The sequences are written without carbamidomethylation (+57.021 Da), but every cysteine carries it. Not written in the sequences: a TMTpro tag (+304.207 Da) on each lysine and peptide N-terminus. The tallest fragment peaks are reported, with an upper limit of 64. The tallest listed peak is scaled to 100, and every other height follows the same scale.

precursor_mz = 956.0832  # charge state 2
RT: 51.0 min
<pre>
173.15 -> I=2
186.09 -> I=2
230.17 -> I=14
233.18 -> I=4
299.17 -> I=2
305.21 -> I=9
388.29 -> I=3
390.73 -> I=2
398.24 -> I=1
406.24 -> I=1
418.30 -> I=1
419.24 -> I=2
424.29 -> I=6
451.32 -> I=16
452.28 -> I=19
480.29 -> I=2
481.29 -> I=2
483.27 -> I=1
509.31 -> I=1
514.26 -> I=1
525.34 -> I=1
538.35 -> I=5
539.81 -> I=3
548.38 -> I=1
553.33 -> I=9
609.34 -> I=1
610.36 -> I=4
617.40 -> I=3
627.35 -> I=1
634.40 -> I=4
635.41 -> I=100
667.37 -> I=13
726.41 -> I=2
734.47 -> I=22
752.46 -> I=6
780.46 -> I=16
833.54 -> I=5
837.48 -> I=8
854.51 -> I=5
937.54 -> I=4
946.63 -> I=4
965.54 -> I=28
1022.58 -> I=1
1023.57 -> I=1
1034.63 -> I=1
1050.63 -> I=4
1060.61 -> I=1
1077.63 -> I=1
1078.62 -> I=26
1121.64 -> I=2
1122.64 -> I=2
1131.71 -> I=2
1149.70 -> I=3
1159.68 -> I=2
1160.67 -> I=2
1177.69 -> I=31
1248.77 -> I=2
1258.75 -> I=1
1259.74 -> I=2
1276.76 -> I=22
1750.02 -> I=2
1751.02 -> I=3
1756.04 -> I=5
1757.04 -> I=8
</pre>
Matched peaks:
y1 +K	451.32
y2 +S	538.35
y3 +P	635.41
y4 +V	734.47
y5 +V	833.54
y6 +L	946.63
y8 +GQ	1131.71
b1 +F	452.28
b2 +T	553.33
b3 +G	610.36
b4 +G	667.37
b5 +L	780.46
b6 +G	837.48
b7 +Q	965.54
b8 +L	1078.62
b9 +V	1177.69
b10 +V	1276.76
y3-H2O	617.40
b8-H2O	1060.61
b9-H2O	1159.68
b9-NH3	1160.67
b10-H2O	1258.75
b10-NH3	1259.74
a1	424.29
a2	525.34
a5	752.46
a7	937.54
a8	1050.63
a9	1149.70
a10	1248.77
internal GQ	186.09
internal LGQ	299.17
internal GQLV	398.24
cleaved tag	305.21
Proposed peptide: FTGGLGQLVVPSK
Confidence in the match: very high, 99%
Elemental formula: C76[13C]14H149N17[15N]4O23 | Share of listed intensity explained: 82% | From protein: TSC22 domain family protein 4 (TSC22D4, Q9Y3Q8) | Protein positions: 166-178 | Organism: Homo sapiens | Termini: one end was not made by the enzyme | Order taken from the database: none

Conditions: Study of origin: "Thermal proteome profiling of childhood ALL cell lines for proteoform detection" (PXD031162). The analysed material came from Homo sapiens. Protease: trypsin. The measurements used Q Exactive HF as the mass spectrometer and HCD for fragmentation.